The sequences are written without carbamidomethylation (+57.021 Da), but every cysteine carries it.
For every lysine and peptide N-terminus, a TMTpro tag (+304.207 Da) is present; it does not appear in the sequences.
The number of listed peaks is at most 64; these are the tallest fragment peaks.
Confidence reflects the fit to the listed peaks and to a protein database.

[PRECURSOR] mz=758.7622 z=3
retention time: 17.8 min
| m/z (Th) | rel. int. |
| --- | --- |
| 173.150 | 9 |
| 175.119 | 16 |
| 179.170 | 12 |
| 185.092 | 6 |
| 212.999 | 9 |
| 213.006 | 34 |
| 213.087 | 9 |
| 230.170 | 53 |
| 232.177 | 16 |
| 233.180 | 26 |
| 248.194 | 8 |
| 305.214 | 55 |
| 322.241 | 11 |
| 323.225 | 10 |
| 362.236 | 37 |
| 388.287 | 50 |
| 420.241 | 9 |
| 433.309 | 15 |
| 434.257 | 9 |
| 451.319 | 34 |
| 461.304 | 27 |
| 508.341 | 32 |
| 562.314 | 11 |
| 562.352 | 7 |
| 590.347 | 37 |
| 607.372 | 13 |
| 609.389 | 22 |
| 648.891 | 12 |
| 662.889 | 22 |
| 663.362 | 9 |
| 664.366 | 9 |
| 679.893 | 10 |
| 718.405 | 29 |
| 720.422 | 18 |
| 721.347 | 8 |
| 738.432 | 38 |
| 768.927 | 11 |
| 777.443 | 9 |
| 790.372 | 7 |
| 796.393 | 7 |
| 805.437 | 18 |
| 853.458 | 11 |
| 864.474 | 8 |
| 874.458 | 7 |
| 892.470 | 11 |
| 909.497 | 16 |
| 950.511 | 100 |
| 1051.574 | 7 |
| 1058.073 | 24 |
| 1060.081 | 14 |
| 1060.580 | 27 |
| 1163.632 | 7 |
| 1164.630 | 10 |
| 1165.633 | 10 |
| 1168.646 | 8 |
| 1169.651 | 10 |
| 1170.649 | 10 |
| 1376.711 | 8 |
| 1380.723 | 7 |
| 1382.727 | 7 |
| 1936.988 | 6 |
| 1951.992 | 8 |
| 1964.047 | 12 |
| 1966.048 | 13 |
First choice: GVEQSSKPDETGK
Reliability: near certain, 99%
Calculated monoisotopic mass: 2273.2685 Da
Bonds covered: 12 of 12
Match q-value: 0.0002
Observed mass: 2273.265 Da
Order not fixed by the main ion series: none
Annotated peaks:
451.319,y1
508.341,y2
609.389,y3
738.432,y4
853.458,y5
950.511,y6
562.314,y10³⁺
362.236,b1
461.304,b2
590.347,b3
718.405,b4
805.437,b5
892.470,b6
662.889,b7²⁺
768.927,b9²⁺
720.422,y4-H2O
874.458,b6-H2O
433.309,a2
562.352,a3
777.443,a5
864.474,a6
185.092,internal-PD-CO
213.087,internal-PD
607.372,internal-SSK
305.214,intact tag

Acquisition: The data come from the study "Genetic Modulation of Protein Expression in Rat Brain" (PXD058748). This one is from Rattus norvegicus. Experimental condition: material: whole brain. Proteolysis was carried out with trypsin. Fragmentation was carried out by HCD, with Orbitrap Fusion as the instrument.